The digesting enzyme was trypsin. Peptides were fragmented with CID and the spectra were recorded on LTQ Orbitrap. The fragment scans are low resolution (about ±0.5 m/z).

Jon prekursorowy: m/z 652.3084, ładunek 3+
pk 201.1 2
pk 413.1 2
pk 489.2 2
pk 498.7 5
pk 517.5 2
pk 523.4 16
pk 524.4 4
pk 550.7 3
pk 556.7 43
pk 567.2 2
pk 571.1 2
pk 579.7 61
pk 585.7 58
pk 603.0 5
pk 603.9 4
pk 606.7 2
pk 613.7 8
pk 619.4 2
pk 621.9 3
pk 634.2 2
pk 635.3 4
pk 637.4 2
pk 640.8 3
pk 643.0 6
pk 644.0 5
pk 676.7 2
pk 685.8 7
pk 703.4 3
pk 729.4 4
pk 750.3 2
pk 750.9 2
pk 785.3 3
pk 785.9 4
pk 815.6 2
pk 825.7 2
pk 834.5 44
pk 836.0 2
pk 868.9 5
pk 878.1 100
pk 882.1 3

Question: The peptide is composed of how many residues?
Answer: It has 19 residues.

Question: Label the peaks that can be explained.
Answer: b2 = 201.1, y9^2+ = 498.7, y10^2+ or y16^3+ = 556.7, y17^3+ or b12-H2O^2+ = 585.7, y7-NH3 = 750.3, y16^2+ = 834.5, y17^2+ = 878.1

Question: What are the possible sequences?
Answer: SLSPLSGTTDTKAES(ph)PAGR (0.85)

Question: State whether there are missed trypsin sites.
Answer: Missed sites: 1, after K12.

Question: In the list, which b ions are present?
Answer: b2.

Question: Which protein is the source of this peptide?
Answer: Apoptotic chromatin condensation inducer in the nucleus (Acin1, Q9JIX8), residues 477 to 495.

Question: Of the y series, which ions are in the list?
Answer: y9, y16 and y17.